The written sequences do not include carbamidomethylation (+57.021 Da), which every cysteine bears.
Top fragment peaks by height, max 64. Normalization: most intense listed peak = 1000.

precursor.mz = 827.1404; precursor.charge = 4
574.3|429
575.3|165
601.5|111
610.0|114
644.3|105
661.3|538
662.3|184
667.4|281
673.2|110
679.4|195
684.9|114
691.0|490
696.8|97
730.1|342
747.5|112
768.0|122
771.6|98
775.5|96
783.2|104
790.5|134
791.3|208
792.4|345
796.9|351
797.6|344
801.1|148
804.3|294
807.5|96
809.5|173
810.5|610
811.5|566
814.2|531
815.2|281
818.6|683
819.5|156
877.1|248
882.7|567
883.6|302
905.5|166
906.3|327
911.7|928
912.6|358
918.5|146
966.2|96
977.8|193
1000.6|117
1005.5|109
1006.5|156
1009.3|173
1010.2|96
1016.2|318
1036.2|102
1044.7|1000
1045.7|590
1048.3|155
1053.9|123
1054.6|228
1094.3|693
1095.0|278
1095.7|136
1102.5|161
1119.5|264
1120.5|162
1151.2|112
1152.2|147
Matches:
- TSLPVTKEEPTKDTSAEDSAVNSEQSPTDNK (0.90)
PTMs: none
Formula: C135H221N37O59
Calculated monoisotopic mass: 3304.5430 Da
Precursor error: -3.2 ppm
Share of listed intensity explained: 37%
Source protein: Apoptosis-inducing factor 3 (CGI_10006300, K1QFI3)
Interpreted peaks:
- y5, 574.3
- y6, 661.3
- y8, 918.5
- y9, 1005.5
- y10, 1119.5
- b19 2+, 1009.3
- b20 2+, 1044.7
- b21 2+, 1094.3
- b22 2+, 1151.2
- b23 3+, 796.9
- b25 3+, 882.7
- b26 3+, 911.7
- b29 3+, 1016.2
- y10-NH3, 1102.5
- y6-NH3 or b18 3+, 644.3
- y5 isotope, 575.3
- y6 isotope, 662.3
- y10 isotope, 1120.5

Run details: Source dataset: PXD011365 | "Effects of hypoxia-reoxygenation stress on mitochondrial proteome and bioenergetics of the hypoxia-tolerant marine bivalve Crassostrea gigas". Species of origin: Magallana gigas. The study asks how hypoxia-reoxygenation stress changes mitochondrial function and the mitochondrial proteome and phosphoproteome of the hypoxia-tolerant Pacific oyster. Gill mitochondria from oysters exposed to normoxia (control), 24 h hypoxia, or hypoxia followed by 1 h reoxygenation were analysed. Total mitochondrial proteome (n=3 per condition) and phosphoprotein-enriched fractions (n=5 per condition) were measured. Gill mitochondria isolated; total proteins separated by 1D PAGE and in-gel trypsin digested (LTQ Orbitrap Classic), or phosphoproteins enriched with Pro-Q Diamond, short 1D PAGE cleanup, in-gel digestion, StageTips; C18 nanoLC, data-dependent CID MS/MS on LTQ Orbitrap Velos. Sample details: material: gill mitochondria; extract: phosphoprotein-enriched mitochondrial proteins. Proteins were subjected to digestion with trypsin. Fragment m/z values are accurate only to about 0.5.